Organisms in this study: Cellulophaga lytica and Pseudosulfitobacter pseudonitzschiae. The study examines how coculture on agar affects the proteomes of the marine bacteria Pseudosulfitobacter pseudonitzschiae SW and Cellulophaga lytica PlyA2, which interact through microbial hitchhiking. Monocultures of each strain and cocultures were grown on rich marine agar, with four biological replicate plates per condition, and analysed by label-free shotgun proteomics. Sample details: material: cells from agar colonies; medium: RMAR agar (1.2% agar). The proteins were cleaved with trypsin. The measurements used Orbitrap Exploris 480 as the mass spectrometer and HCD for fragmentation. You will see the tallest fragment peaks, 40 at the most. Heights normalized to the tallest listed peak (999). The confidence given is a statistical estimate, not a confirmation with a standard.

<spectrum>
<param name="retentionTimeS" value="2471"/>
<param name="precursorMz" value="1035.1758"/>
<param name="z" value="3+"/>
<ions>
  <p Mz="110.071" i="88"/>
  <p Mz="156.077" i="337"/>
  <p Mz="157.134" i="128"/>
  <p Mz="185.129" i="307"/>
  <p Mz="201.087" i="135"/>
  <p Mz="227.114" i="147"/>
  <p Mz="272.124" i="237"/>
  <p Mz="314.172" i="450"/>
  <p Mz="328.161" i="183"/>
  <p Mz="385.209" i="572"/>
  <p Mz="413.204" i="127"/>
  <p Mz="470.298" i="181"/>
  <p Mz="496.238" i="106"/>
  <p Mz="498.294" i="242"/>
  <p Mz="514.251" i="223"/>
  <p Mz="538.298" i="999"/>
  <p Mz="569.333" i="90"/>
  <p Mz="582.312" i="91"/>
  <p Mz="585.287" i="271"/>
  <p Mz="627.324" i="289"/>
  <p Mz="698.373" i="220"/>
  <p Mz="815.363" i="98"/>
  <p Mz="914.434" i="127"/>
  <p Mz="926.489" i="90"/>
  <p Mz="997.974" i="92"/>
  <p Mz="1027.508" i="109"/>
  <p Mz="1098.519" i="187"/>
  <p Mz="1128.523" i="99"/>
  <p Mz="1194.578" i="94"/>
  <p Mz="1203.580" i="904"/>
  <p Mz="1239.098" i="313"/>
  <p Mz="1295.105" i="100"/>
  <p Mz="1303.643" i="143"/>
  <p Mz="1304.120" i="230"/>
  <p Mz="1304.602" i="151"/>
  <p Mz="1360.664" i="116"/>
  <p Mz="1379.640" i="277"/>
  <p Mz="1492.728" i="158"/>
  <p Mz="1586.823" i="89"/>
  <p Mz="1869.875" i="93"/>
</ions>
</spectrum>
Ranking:
1. LAEALEAPISDVDGMVIGGHSDTGMVPLTAH (prob. 99%)
Calculated monoisotopic mass: 3102.5002 Da
Mass error: +1.7 ppm
Matched intensity: 75%
Bond coverage: 15 of 30
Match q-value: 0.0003
Protein match: Malate dehydrogenase (mdh, F0RGC3)
Precursor neutral mass: 3102.506 Da
Peptide ends: one end was not made by the enzyme
Peak identities: y5+ = 538.298 | y24++ = 1203.580 | b4+ = 385.209 | b3+ = 314.172 | y1+ = 156.077 | y25++ = 1239.098 | b2+ = 185.129 | y14+ = 1379.640 | b5+ = 498.294 | int(AEA) = 272.124 | b7+ = 698.373 | y22++ = 1098.519 | y3+ = 328.161 | a5+ = 470.298 | y15+ = 1492.728 | y13-H2O+ = 1304.602 | y2+ = 227.114 | int(AE) = 201.087 | a2+ = 157.134 | int(PISD) = 413.204 | y11+ = 1128.523 | y24-H2O++ = 1194.578 | y9+ = 926.489 | imm. H = 110.071